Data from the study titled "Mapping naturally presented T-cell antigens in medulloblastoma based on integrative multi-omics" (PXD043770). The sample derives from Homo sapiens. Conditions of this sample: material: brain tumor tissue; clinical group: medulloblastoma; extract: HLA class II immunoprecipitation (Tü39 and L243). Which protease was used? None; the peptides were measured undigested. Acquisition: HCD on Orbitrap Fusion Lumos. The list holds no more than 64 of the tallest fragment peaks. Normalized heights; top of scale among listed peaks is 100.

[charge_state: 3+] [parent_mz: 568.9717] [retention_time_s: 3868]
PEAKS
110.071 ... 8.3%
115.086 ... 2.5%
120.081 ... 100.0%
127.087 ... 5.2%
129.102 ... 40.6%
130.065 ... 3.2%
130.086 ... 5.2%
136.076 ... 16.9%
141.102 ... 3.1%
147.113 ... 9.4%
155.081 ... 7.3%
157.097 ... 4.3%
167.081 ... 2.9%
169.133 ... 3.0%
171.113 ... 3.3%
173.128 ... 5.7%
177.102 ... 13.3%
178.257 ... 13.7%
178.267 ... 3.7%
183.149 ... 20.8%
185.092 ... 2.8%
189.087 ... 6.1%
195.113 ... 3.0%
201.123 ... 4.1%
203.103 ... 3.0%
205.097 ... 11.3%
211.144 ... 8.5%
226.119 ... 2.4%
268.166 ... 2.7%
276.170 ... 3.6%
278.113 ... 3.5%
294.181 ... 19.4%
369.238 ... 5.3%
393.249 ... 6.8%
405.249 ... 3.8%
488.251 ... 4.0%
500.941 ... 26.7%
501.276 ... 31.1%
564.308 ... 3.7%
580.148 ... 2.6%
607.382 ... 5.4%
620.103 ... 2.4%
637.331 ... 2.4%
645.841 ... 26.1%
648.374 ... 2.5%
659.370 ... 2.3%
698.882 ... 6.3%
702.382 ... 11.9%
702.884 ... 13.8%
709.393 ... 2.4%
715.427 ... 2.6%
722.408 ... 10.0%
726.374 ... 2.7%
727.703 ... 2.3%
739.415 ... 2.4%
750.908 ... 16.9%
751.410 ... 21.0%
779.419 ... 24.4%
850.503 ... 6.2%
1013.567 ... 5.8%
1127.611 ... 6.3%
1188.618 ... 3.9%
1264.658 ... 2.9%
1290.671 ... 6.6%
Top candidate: FGPIYNYKDTIVFK, almost certain, 99%
Modifications: none
Theoretical neutral mass: 1703.8923 Da
Precursor mass error: +0.6 ppm
Matched intensity: 81%
Cleavages seen: 12 of 13
From protein: C4b-binding protein alpha chain (C4BPA, P04003)
Taxon: Homo sapiens
Fragment matches: y1 at 147.113, y2 at 294.181, y3 at 393.249, y5 at 607.382, y6 at 722.408, y7 at 850.503, y8 at 1013.567, y9 at 1127.611, y9²⁺ at 564.308, y10 at 1290.671, y10²⁺ at 645.841, y11²⁺ at 702.382, y12²⁺ at 750.908, y12³⁺ at 500.941, y13²⁺ at 779.419, b2 at 205.097, y1-H2O at 129.102, y1-NH3 at 130.086, y2-H2O at 276.170, y10-NH3²⁺ at 637.331, a2 at 177.102, int(GP-CO) at 127.087, int(GP) at 155.081, int(PI-CO) at 183.149, int(PI) at 211.144, int(GPI) at 268.166, int(YN) at 278.113, int(PIYN) at 488.251, imm(F) at 120.081, imm(Y) at 136.076, y12³⁺ isotope at 501.276, y11²⁺ isotope at 702.884, y12²⁺ isotope at 751.410